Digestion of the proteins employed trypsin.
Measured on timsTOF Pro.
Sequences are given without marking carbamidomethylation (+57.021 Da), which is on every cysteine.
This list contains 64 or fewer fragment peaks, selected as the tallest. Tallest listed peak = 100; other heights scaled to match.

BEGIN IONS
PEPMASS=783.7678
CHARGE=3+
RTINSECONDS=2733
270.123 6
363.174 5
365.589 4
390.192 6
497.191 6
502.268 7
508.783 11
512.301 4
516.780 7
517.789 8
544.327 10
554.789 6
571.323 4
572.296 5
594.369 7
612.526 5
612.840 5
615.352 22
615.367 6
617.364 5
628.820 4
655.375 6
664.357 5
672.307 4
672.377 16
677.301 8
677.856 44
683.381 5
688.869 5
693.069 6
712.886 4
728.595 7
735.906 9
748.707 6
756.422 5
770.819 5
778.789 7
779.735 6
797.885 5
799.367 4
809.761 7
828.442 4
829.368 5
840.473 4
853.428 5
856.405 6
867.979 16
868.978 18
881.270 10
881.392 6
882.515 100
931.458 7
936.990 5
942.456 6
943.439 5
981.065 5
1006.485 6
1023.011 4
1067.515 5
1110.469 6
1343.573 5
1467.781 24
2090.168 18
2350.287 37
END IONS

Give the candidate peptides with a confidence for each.
MKELIPQHMFVIPIQAAIGGR
P(correct): 99%

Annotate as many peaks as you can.
502.27: b4, 544.33: y6, 554.79: b9++, 615.35: b5, 672.38: y7, 677.86: b11++, 840.47: b7, 867.98: y16++, 882.52: y9, 981.07: y18++, 1467.78: b12, 2090.17: y19

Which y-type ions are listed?
y6, y7, y9, y16, y18 and y19.

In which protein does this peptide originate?
Elongation factor 4 (lepA, B8H2Z7), residues 520 to 540.

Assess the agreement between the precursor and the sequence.
We calculate m/z 783.7693, so the error is -1.9 ppm.

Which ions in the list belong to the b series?
b4, b5, b7, b9, b11 and b12.